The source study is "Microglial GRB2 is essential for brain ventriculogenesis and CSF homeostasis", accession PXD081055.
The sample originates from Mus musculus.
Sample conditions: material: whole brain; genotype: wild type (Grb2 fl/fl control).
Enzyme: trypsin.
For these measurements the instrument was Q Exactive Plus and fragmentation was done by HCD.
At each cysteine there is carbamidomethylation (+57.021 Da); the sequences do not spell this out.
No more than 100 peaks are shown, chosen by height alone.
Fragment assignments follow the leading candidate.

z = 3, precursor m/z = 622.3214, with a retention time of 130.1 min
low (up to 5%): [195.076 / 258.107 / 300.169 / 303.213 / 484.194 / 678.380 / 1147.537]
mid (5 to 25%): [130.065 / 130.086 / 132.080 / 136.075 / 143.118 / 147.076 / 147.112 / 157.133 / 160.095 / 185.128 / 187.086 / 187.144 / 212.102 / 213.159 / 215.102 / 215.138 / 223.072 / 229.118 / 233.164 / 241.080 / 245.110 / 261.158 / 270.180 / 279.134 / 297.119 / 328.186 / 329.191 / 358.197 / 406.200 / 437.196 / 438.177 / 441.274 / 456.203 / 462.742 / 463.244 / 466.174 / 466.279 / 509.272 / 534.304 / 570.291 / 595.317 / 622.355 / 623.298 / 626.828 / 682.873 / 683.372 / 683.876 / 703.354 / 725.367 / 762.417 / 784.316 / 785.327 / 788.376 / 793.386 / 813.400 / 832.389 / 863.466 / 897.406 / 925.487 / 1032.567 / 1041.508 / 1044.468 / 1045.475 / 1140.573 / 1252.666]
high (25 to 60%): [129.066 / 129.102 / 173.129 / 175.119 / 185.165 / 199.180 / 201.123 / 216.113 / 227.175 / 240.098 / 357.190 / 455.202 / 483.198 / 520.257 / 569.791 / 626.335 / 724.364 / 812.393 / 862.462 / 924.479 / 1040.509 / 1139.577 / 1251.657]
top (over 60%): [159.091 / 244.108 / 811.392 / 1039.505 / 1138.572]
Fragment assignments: 175.119 is y1 +R, 303.213 is y2 +K, 466.279 is y3 +Y, 595.317 is y4 +E, 724.364 is y5 +E, 811.392 is y6 +S, 406.200 is y6^2, 924.479 is y7 +L, 462.742 is y7^2, 1039.505 is y8 +D, 520.257 is y8^2, 1138.572 is y9 +V, 569.791 is y9^2, 1251.657 is y10 +L, 626.335 is y10^2, 682.873 is y11^2 +L, 258.107 is b2 +EQ, 793.386 is y6-18, 240.098 is b2-18, 241.080 is b2-17, 297.119 is b3-18, 483.198 is b4-18, 173.129 is internal LS-28, 185.165 is internal LV-28, 199.180 is internal LL-28, 201.123 is internal LS, 213.159 is internal LV, 215.102 is internal VD, 216.113 is internal GW-28, 227.175 is internal LL, 229.118 is internal DL, 244.108 is internal GW, 300.169 is internal WL, 328.186 is internal LVD, 357.190 is internal GWL, 136.075 is Imm-Y, 159.091 is Imm-W, 160.095 is Imm-W M+1, 245.110 is internal GW M+1, 329.191 is internal LVD M+1, 358.197 is internal GWL M+1, 463.244 is y7^2 M+1, 570.291 is y9^2 M+1, 683.372 is y11^2 M+1, 683.876 is y11^2 M+2, 725.367 is y5 M+1, 812.393 is y6 M+1, 813.400 is y6 M+2, 925.487 is y7 M+1, 1040.509 is y8 M+1, 1041.508 is y8 M+2, 1139.577 is y9 M+1, 1140.573 is y9 M+2, 1252.666 is y10 M+1
What it could be:
- EQGWLLVDLSEEYKR (0.99)
Modifications: none
Molecular formula: C84H129N21O27
Mass error: +3.0 ppm
Intensity explained: 72%
Backbone bonds with an ion: 12 of 14
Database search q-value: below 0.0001
Protein's organism: Mus musculus
Measured neutral mass: 1863.942 Da
Residues the ladder does not order: E1-Q2, G3-W4